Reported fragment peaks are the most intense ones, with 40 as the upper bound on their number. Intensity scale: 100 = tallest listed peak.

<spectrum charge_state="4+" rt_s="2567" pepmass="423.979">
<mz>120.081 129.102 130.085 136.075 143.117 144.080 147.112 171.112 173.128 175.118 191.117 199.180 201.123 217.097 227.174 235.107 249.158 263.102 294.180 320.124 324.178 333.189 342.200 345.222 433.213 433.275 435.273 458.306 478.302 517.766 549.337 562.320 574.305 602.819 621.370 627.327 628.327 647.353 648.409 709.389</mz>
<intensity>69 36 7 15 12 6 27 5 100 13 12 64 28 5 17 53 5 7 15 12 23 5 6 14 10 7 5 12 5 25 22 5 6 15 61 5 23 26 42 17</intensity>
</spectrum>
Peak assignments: 147.112: y1 | 433.275: y4 | 562.320: y5 | 709.389: y6 | 517.766: y9²⁺ | 574.305: y10²⁺ | 602.819: y11²⁺ | 227.174: b2 | 342.200: b3 | 129.102: y1-H2O | 130.085: y1-NH3 | 199.180: a2 | 320.124: int(DFG) | 120.081: Imm-F
ID: IIDFGLSTHFEASKK, probability 99%
Modifications: none | Monoisotopic mass: 1691.8883 Da | Share of listed intensity explained: 37% | Taxon: Toxoplasma gondii | Neutral mass: 1691.887 Da

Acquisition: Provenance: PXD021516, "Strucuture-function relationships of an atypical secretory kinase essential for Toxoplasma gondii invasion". The sample was sourced from Toxoplasma gondii GT1. Toxoplasma gondii tachyzoites with the rhoptry kinase RON13 knocked down were compared with parental parasites. RON4 was immunoprecipitated and analysed by mass spectrometry to study the RON complex. The study aims to show how RON13 affects phosphorylation and invasion. Digested with trypsin. The peptides were measured on Q Exactive Plus.